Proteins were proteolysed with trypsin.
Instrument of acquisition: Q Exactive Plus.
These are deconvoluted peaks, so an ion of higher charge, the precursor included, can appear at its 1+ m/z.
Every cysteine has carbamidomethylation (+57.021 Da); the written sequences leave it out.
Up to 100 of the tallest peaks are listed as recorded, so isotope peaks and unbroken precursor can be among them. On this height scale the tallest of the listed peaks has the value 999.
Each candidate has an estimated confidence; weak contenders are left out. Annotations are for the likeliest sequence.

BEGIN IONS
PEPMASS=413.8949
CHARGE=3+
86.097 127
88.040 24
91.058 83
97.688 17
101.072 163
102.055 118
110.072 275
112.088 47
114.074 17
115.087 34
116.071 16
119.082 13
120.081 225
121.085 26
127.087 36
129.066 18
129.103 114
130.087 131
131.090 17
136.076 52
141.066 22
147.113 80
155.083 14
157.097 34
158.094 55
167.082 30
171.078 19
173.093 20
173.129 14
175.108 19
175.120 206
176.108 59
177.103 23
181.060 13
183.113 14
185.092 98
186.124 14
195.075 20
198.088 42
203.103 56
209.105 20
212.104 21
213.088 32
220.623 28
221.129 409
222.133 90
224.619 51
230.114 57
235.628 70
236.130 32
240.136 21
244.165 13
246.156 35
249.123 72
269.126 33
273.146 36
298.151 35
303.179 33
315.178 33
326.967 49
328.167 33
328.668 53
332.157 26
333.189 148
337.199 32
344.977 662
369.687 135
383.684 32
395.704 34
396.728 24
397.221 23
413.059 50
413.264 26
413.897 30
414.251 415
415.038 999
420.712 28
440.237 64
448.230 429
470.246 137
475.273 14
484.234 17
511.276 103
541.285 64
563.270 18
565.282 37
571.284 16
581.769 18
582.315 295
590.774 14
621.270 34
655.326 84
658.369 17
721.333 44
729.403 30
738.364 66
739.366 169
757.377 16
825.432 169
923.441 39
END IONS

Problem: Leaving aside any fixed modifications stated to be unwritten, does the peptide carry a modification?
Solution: No.

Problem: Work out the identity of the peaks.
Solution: 175.120 y_1 +R, 303.179 y_2 +Q, 440.237 y_3 +H, 220.623 y_3^2+, 511.276 y_4 +A, 582.315 y_5 +A, 396.728 y_7^2+ +PL, 448.230 b_3 +RYQ, 224.619 b_3^2+, 273.146 b_4^2+ +P, 658.369 b_5 +L, 729.403 b_6 +A, 158.094 y_1-17, 565.282 y_5-17, 413.897 prec^3+, 86.097 Imm-L/I, 101.072 Imm-Q, 110.072 Imm-H, 112.088 Imm-R-17, 136.076 Imm-Y

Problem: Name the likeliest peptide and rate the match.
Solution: RYQPLAAHQR, probability 99%

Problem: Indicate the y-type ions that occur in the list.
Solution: y1, y2, y3, y4, y5 and y7.